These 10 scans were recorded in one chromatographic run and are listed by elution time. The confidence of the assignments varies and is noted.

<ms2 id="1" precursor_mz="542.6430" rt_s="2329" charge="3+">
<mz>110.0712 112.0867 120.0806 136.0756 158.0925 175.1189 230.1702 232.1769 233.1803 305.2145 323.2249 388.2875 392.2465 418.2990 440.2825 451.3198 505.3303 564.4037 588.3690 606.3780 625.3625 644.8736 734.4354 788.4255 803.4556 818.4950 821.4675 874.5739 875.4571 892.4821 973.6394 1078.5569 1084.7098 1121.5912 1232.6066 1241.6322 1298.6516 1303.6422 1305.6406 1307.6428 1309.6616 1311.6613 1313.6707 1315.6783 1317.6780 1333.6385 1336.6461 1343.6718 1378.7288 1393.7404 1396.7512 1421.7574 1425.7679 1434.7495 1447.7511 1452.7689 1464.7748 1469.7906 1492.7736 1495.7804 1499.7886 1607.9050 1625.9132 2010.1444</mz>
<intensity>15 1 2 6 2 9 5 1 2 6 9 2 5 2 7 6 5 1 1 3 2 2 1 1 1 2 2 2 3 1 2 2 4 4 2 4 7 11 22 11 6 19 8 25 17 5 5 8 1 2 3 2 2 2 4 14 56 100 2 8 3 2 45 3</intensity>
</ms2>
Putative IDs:
- [TMTpro]-SLTSAYQ[Ammonia-loss]HK[TMTpro] | unlikely
- [TMTpro]-SLTRSGSRSQSR | unlikely
The fragments do not clearly separate these candidates.
Assignments (best match): [(451.3198, "y1"), (1121.5912, "y7"), (392.2465, "b1"), (505.3303, "b2"), (606.3780, "b3"), (1625.9132, "parent"), (110.0712, "imm H"), (136.0756, "imm Y"), (305.2145, "cleaved tag")]

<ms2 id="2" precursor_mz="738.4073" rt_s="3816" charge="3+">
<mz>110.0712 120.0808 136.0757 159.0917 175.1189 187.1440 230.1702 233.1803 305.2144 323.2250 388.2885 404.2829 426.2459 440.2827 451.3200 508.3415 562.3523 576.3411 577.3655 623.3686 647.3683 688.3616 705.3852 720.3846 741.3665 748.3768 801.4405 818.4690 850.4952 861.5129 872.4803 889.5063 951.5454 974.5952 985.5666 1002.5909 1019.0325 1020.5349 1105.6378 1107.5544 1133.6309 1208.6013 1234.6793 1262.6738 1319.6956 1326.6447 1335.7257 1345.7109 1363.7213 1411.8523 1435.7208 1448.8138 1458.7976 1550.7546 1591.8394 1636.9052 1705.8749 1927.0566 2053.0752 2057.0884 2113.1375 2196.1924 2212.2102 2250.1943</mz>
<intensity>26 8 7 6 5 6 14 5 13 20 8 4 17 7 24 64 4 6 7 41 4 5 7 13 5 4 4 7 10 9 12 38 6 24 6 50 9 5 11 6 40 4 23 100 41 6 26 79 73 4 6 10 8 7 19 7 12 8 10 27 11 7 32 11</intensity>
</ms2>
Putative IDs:
- [TMTpro]-RDEIAIMETINN[Deamidated]GK[TMTpro] | confident
Assignments: [(451.3200, "y1"), (508.3415, "y2"), (623.3686, "y3"), (850.4952, "y5"), (951.5454, "y6"), (576.3411, "b2"), (705.3852, "b3"), (818.4690, "b4"), (889.5063, "b5"), (1002.5909, "b6"), (1133.6309, "b7"), (1262.6738, "b8"), (1363.7213, "b9"), (1705.8749, "b12"), (720.3846, "y4-NH3"), (688.3616, "b3-NH3"), (801.4405, "b4-NH3"), (872.4803, "b5-NH3"), (985.5666, "b6-NH3"), (1345.7109, "b9-H2O"), (1458.7976, "b10-H2O"), (861.5129, "a5"), (974.5952, "a6"), (1105.6378, "a7"), (1234.6793, "a8"), (1335.7257, "a9"), (305.2144, "cleaved tag")]

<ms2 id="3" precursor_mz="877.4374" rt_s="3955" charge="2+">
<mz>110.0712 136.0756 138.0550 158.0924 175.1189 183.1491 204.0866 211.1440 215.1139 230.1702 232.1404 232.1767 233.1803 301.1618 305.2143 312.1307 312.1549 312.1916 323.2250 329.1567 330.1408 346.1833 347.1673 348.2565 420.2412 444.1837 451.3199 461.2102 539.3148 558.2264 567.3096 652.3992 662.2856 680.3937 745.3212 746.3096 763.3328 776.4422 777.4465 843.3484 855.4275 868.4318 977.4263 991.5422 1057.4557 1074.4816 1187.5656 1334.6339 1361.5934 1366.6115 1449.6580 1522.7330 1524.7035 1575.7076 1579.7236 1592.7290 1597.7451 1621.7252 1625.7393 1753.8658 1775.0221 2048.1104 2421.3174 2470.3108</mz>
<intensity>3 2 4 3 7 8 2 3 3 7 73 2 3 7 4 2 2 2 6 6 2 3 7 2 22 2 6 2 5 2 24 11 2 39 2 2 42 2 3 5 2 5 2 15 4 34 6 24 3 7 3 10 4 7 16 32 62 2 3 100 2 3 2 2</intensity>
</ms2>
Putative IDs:
- [TMTpro]-DFLPVDTSNNN[Deamidated]GR | confident
Assignments: [(175.1189, "y1"), (232.1404, "y2"), (347.1673, "y3"), (461.2102, "y4"), (662.2856, "y6"), (763.3328, "y7"), (977.4263, "y9"), (1074.4816, "y10"), (1187.5656, "y11"), (1334.6339, "y12"), (420.2412, "b1"), (567.3096, "b2"), (680.3937, "b3"), (777.4465, "b4"), (991.5422, "b6"), (1522.7330, "b11"), (158.0924, "y1-NH3"), (215.1139, "y2-NH3"), (329.1567, "y3-H2O"), (330.1408, "y3-NH3"), (444.1837, "y4-NH3"), (558.2264, "y5-NH3"), (745.3212, "y7-H2O"), (746.3096, "y7-NH3"), (1057.4557, "y10-NH3"), (539.3148, "a2"), (652.3992, "a3"), (868.4318, "parent-H2O++"), (1753.8658, "parent"), (183.1491, "int. LP-CO"), (211.1440, "int. LP"), (312.1549, "int. PVD"), (305.2143, "cleaved tag")]

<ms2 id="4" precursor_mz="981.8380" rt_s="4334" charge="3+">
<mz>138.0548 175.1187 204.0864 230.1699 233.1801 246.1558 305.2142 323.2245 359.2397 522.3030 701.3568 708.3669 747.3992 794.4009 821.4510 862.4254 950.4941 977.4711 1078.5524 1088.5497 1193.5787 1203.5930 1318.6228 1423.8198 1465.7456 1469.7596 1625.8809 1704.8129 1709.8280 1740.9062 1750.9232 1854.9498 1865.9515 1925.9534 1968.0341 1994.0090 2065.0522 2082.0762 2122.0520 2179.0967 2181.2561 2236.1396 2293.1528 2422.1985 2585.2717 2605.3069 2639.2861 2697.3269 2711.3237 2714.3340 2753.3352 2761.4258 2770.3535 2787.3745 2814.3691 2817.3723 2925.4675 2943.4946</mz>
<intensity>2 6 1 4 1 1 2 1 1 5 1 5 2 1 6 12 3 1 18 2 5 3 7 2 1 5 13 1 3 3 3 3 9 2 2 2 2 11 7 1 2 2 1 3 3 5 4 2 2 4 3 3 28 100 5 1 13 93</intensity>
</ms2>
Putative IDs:
- [TMTpro]-Q[Ammonia-loss]APYDNLNDK[TMTpro]DQELGEYLAR | likely
Assignments: [(175.1187, "y1"), (246.1558, "y2"), (359.2397, "y3"), (522.3030, "y4"), (708.3669, "y6"), (821.4510, "y7"), (950.4941, "y8"), (1078.5524, "y9"), (1193.5787, "y10"), (1625.8809, "y11"), (1740.9062, "y12"), (1854.9498, "y13"), (1968.0341, "y14"), (2082.0762, "y15"), (747.3992, "b4"), (862.4254, "b5"), (1203.5930, "b8"), (1318.6228, "b9"), (1750.9232, "b10"), (1865.9515, "b11"), (1994.0090, "b12"), (2236.1396, "b14"), (2293.1528, "b15"), (2422.1985, "b16"), (2585.2717, "b17"), (2065.0522, "y15-NH3"), (2179.0967, "y16-H2O"), (2943.4946, "parent"), (305.2142, "cleaved tag")]

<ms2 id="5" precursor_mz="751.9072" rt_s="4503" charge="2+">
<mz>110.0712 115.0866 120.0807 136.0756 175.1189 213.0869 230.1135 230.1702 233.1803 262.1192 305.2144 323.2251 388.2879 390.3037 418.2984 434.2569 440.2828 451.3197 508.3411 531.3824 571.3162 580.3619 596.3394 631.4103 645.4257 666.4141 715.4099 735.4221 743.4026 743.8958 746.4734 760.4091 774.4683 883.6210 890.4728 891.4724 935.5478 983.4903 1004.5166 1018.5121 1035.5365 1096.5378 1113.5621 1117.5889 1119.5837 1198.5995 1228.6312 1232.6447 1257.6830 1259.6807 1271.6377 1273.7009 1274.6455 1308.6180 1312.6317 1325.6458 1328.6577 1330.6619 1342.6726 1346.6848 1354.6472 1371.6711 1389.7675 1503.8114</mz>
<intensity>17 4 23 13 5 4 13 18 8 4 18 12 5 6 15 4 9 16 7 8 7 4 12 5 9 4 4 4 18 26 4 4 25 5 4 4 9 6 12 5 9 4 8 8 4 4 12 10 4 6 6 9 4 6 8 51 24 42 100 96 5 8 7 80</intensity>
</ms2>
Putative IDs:
- [TMTpro]-YQFFNLRPN | probable
Assignments: [(230.1135, "y2"), (760.4091, "y6"), (1035.5365, "y8"), (596.3394, "b2"), (743.4026, "b3"), (890.4728, "b4"), (1004.5166, "b5"), (1273.7009, "b7"), (213.0869, "y2-NH3"), (1018.5121, "y8-NH3"), (440.2828, "a1"), (715.4099, "a3"), (120.0807, "imm F"), (136.0756, "imm Y"), (305.2144, "cleaved tag"), (891.4724, "b4 isotope")]

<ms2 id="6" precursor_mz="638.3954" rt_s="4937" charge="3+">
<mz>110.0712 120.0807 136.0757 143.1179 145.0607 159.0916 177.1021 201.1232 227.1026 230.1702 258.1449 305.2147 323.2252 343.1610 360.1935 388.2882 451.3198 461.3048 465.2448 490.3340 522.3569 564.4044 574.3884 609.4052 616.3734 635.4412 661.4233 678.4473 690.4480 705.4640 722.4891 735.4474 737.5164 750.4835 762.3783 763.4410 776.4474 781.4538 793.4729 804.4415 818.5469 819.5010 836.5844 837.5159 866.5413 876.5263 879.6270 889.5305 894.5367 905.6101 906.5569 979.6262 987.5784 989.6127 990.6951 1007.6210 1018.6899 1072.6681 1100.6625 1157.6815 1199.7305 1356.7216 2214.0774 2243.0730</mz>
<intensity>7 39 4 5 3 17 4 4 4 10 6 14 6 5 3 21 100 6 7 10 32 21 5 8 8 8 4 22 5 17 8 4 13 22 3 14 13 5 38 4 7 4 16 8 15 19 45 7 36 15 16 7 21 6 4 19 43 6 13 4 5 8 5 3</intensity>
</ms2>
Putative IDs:
- K[TMTpro]GFLSGLLDNIK[TMTpro] | possible
- [TMTpro]-KGFLSGLLDNIK[TMTpro] | unlikely
Too few site-determining ions to place the modification firmly.
Assignments (best match): [(451.3198, "y1"), (564.4044, "y2"), (678.4473, "y3"), (793.4729, "y4"), (906.5569, "y5"), (490.3340, "b2"), (750.4835, "b4"), (837.5159, "b5"), (894.5367, "b6"), (1007.6210, "b7"), (661.4233, "y3-NH3"), (776.4474, "y4-NH3"), (889.5305, "y5-NH3"), (819.5010, "b5-H2O"), (876.5263, "b6-H2O"), (989.6127, "b7-H2O"), (609.4052, "a3"), (722.4891, "a4"), (866.5413, "a6"), (979.6262, "a7"), (145.0607, "int. SG"), (201.1232, "int. LS"), (258.1449, "int. LSG"), (343.1610, "int. LDN"), (120.0807, "imm F"), (305.2147, "cleaved tag")]

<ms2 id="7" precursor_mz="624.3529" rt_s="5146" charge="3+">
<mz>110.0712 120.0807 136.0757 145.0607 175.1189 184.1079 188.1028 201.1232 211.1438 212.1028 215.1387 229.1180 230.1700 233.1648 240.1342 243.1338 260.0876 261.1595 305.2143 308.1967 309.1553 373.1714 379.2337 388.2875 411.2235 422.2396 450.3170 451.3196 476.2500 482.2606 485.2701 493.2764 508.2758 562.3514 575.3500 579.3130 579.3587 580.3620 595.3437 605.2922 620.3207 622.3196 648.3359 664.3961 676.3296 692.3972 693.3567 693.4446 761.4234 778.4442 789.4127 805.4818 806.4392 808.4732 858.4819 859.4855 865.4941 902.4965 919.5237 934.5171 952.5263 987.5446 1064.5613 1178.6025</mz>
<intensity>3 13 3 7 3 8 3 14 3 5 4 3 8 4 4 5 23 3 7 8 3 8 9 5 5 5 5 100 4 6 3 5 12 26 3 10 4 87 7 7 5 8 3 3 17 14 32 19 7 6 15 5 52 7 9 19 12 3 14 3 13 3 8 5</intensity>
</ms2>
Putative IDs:
- NPPLAEALLSGDLEK[TMTpro] | confident
Assignments: [(451.3196, "y1"), (580.3620, "y2"), (693.4446, "y3"), (808.4732, "y4"), (865.4941, "y5"), (952.5263, "y6"), (212.1028, "b2"), (309.1553, "b3"), (422.2396, "b4"), (493.2764, "b5"), (622.3196, "b6"), (693.3567, "b7"), (806.4392, "b8"), (919.5237, "b9"), (1178.6025, "b12"), (562.3514, "y2-H2O"), (934.5171, "y6-H2O"), (476.2500, "b5-NH3"), (605.2922, "b6-NH3"), (676.3296, "b7-NH3"), (789.4127, "b8-NH3"), (902.4965, "b9-NH3"), (184.1079, "a2"), (778.4442, "a8"), (145.0607, "int. SG"), (201.1232, "int. LS"), (211.1438, "int. PL"), (215.1387, "int. LE-CO"), (229.1180, "int. DL"), (243.1338, "int. LE"), (260.0876, "int. SGD"), (308.1967, "int. PPL"), (373.1714, "int. LSGD"), (379.2337, "int. PPLA"), (411.2235, "int. PLAE"), (482.2606, "int. PLAEA"), (508.2758, "int. PPLAE"), (579.3130, "int. PPLAEA"), (595.3437, "int. PLAEAL"), (305.2143, "cleaved tag")]

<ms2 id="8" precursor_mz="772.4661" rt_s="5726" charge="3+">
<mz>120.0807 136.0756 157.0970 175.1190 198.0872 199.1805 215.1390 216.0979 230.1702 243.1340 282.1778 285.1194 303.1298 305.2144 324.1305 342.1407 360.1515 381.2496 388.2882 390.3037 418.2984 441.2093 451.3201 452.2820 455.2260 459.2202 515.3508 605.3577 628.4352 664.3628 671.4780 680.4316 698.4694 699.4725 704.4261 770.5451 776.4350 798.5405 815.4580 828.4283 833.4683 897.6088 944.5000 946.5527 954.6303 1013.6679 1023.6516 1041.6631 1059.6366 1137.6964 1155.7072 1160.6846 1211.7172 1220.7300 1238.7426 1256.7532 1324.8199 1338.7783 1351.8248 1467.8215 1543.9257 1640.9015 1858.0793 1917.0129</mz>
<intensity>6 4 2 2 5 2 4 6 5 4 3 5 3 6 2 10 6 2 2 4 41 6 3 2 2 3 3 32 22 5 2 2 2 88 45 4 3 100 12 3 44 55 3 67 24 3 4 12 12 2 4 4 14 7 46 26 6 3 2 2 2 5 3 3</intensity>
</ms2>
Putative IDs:
- [TMTpro]-LPLAVVGSNTIIEVN[Ammonia-loss]GK[TMTpro] | likely
Assignments: [(451.3201, "y1"), (605.3577, "y3"), (704.4261, "y4"), (833.4683, "y5"), (946.5527, "y6"), (1059.6366, "y7"), (1160.6846, "y8"), (418.2984, "b1"), (515.3508, "b2"), (628.4352, "b3"), (699.4725, "b4"), (798.5405, "b5"), (897.6088, "b6"), (954.6303, "b7"), (1041.6631, "b8"), (1155.7072, "b9"), (1256.7532, "b10"), (815.4580, "y5-H2O"), (1023.6516, "b8-H2O"), (1137.6964, "b9-H2O"), (1238.7426, "b10-H2O"), (1351.8248, "b11-H2O"), (390.3037, "a1"), (671.4780, "a4"), (770.5451, "a5"), (1013.6679, "a8"), (157.0970, "int. VG"), (198.0872, "int. NT-H2O"), (215.1390, "int. TI"), (216.0979, "int. NT"), (243.1340, "int. IE"), (285.1194, "int. SNT-H2O"), (303.1298, "int. SNT"), (360.1515, "int. GSNT"), (381.2496, "int. PLAV"), (305.2144, "cleaved tag")]

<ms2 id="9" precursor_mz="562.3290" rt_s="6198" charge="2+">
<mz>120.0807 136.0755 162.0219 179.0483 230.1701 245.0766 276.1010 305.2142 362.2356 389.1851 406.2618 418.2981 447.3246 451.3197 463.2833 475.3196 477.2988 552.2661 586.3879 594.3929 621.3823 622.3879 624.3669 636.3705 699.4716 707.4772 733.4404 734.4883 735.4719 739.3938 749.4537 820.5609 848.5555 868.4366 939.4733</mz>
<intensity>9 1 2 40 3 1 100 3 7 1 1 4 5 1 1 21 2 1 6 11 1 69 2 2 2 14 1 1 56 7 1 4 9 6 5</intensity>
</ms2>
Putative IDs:
- [TMTpro]-GLFLLPC[Carbamidomethyl] | possible
- [TMTpro]-GIFILPC[Carbamidomethyl] | possible
The sequence fits with Ile and with Leu.
Assignments (best match): [(179.0483, "y1"), (276.1010, "y2"), (389.1851, "y3"), (362.2356, "b1"), (475.3196, "b2"), (622.3879, "b3"), (735.4719, "b4"), (848.5555, "b5"), (447.3246, "a2"), (594.3929, "a3"), (707.4772, "a4"), (820.5609, "a5"), (120.0807, "imm F"), (305.2142, "cleaved tag")]

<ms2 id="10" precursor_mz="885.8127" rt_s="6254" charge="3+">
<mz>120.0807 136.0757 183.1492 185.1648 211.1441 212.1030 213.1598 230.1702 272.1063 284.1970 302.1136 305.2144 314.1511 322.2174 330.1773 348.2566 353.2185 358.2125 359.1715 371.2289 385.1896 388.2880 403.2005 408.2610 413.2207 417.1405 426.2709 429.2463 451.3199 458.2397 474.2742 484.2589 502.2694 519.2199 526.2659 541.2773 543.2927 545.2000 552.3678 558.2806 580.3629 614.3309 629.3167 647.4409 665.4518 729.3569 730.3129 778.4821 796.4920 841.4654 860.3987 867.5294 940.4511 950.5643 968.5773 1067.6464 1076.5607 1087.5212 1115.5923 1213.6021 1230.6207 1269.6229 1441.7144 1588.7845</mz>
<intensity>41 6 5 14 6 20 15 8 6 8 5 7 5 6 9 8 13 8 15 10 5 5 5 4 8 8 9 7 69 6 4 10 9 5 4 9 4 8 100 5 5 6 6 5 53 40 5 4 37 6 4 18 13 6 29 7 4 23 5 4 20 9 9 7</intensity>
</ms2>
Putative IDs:
- LVASMPLFANADPNFVTAMLTK[TMTpro] | confident
Assignments: [(451.3199, "y1"), (552.3678, "y2"), (665.4518, "y3"), (796.4920, "y4"), (867.5294, "y5"), (968.5773, "y6"), (1067.6464, "y7"), (213.1598, "b2"), (284.1970, "b3"), (371.2289, "b4"), (502.2694, "b5"), (1115.5923, "b11"), (1230.6207, "b12"), (1441.7144, "b14"), (1588.7845, "b15"), (647.4409, "y3-H2O"), (778.4821, "y4-H2O"), (950.5643, "y6-H2O"), (353.2185, "b4-H2O"), (484.2589, "b5-H2O"), (841.4654, "b8-H2O"), (1213.6021, "b12-NH3"), (185.1648, "a2"), (474.2742, "a5"), (183.1492, "int. PL-CO"), (211.1441, "int. PL"), (212.1030, "int. PN"), (358.2125, "int. PLF"), (359.1715, "int. PNF"), (403.2005, "int. VTAM"), (429.2463, "int. PLFA"), (458.2397, "int. PNFV"), (543.2927, "int. PLFAN"), (614.3309, "int. PLFANA"), (120.0807, "imm F"), (305.2144, "cleaved tag")]

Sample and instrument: Species: Rattus norvegicus. Sample details: material: hippocampus; time: young adult (8 weeks old at start); tmt mix: ethanol gavage and water gavage rats; fraction: 19. Digestion: trypsin. Acquisition instrument: Q Exactive HF.